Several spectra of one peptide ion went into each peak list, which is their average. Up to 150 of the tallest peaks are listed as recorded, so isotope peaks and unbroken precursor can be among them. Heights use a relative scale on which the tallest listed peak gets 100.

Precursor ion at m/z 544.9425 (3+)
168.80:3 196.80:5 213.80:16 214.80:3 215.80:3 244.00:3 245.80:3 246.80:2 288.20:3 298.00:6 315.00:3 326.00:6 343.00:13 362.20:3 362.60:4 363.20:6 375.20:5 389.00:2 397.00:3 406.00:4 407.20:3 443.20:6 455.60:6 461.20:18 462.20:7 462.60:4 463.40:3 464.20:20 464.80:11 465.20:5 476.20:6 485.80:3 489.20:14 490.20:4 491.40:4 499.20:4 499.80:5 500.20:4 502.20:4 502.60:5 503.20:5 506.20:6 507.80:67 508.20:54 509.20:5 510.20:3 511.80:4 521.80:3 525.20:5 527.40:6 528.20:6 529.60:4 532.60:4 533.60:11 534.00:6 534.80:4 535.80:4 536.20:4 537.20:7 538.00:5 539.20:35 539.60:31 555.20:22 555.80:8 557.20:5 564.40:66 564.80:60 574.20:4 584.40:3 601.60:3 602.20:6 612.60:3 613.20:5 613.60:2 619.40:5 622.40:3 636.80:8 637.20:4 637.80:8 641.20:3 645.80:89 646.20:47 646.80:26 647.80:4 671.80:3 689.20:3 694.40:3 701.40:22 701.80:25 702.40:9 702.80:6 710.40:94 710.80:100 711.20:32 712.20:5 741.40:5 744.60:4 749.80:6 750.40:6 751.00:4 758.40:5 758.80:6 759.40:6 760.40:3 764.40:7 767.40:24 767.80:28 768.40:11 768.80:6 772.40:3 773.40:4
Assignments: 288.20 (y2) | 343.00 (b3) | 375.20 (y3) | 464.20 (y7^2+) | 489.20 (b4-NH3) | 490.20 (b4-NH3 isotope) | 506.20 (b4) | 507.80 (y8^2+) | 539.20 (precursor-H2O^3+) | 564.40 (y9^2+) | 619.40 (b5) | 645.80 (y10^2+) | 701.40 (y11-H2O^2+) | 710.80 (y11^2+) | 741.40 (y6) | 767.80 (y12^2+)
First choice: VNEYLSWQHTSIR (confidence 99%)
Calculated monoisotopic mass: 1631.8056 Da; Explained intensity: 36%; Stretches of unproven order: Q8-T10, I12-R13

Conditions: Organism: Danio rerio. Precursors were fragmented using CID. Expect fragment mass errors of up to 0.5 m/z.